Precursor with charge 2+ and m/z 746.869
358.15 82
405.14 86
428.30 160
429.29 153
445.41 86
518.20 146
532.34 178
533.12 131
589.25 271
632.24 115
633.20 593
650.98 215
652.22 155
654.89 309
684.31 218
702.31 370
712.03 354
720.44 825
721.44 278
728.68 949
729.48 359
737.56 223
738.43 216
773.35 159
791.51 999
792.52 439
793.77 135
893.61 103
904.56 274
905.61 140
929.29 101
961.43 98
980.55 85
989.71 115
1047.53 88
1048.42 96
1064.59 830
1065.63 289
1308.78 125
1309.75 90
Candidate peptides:
  ALN(+0.98)EC(+57.02)IASTSNALK (95%)
Molecular formula: C61H105N17O24S
Monoisotopic mass: 1491.7239 Da
Backbone bonds with an ion: 8 of 13
Taxon: Saccharomyces cerevisiae
Observed mass: 1491.723 Da
Stretches of unproven order: A1-L2, N3-E4, N11-K14
Identified fragments: 791.51 y8; 1064.59 y10; 720.44 y7; 633.20 y6; 792.52 y8 isotope; 702.31 b6; 654.89 y12++; 1065.63 y10 isotope; 721.44 y7 isotope; 904.56 y9; 589.25 b5; 684.31 b6-H2O; 532.34 y5; 428.30 y4-NH3; 773.35 b7; 905.61 y9 isotope; 1308.78 y12; 961.43 b9; 1048.42 b10; 1309.75 y12 isotope; 1047.53 y10-NH3; 445.41 y4

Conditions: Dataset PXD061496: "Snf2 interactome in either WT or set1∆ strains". Sample origin: Saccharomyces cerevisiae. Conditions of this sample: material: Snf2-GFP affinity purification; extract: GFP nanobody pull-down, in-gel trypsin digest. Enzyme used for proteolysis: trypsin. MS used: Orbitrap Fusion. Low-resolution MS/MS; allow 0.5 m/z on fragment masses.